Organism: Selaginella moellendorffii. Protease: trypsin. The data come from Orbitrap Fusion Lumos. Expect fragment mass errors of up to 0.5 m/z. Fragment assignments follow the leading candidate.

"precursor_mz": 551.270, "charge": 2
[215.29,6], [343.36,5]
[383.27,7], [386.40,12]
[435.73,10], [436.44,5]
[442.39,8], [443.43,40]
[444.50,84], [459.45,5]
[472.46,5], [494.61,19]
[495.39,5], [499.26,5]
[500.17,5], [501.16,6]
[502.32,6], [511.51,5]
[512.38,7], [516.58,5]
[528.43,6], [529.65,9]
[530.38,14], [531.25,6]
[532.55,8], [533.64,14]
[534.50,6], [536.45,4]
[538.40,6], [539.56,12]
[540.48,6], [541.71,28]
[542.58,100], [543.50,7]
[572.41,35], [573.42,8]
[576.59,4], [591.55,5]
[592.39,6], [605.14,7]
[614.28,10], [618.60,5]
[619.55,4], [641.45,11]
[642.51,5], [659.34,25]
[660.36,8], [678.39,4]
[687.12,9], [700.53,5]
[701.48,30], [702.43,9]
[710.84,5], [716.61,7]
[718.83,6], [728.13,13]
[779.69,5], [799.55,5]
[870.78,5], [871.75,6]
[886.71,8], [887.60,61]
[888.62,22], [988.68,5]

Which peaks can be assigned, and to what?
386.40 [y(3)], 443.43 [y(4)], 572.41 [y(5)], 701.48 [y(6)], 887.60 [y(7)], 444.50 [y(7) 2+], 988.68 [y(8)], 215.29 [b(2)], 530.38 [b(4)], 659.34 [b(5)], 716.61 [b(6)], 383.27 [b(3)-H2O], 512.38 [b(4)-H2O], 641.45 [b(5)-H2O], 542.58 [precursor-H2O 2+], 531.25 [b(4) isotope], 573.42 [y(5) isotope], 642.51 [b(5)-H2O isotope], 660.36 [b(5) isotope], 702.43 [y(6) isotope], 888.62 [y(7) isotope]

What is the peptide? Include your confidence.
LTWEEGPNR, 0.99